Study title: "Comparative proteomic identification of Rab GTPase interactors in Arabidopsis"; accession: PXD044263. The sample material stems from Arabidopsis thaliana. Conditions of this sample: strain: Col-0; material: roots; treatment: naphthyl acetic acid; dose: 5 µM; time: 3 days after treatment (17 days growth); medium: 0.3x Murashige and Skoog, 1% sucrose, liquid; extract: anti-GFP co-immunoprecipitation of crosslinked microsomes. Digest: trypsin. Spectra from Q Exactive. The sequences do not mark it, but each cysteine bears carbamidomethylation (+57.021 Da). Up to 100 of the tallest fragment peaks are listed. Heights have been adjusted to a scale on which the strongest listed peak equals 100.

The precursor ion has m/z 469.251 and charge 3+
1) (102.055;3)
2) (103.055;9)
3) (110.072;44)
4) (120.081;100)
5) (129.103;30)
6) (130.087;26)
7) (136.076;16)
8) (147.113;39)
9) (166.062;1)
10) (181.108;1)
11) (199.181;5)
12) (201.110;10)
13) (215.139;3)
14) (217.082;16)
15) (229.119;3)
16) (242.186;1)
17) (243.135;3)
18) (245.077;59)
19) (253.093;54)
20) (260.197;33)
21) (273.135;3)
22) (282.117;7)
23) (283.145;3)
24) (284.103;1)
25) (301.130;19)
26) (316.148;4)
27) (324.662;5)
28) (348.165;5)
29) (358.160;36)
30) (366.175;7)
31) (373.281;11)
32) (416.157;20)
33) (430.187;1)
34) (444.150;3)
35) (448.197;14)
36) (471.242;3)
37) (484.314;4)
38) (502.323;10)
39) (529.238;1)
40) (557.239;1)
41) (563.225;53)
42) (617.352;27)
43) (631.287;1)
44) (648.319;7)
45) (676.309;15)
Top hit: FYHDLIDELLK
Confidence in the match: 50%
Alternatives: FYHDLIDELIK [50%]
The sequence fits with Ile and with Leu.
Fragment assignments for the leading candidate: 102.055 -> imm(E), 110.072 -> imm(H), 120.081 -> imm(F), 129.103 -> y1-H2O+, 130.087 -> y1-NH3+, 136.076 -> imm(Y), 147.113 -> y1+, 215.139 -> EL-CO internal, 217.082 -> DE-CO internal, 229.119 -> DL internal, 242.186 -> y2-H2O+, 243.135 -> EL internal, 245.077 -> DE internal, 253.093 -> HD internal, 260.197 -> y2+, 273.135 -> YH-CO internal, 282.117 -> b4++, 283.145 -> a2+, 301.130 -> YH internal, 358.160 -> IDE internal, 366.175 -> HDL internal, 373.281 -> y3+, 416.157 -> YHD internal, 430.187 -> b3-H2O+, 448.197 -> b3+, 471.242 -> LIDE internal, 484.314 -> y4-H2O+, 502.323 -> y4+, 529.238 -> YHDL internal, 563.225 -> b4+, 617.352 -> y5+, 648.319 -> a5+, 676.309 -> b5+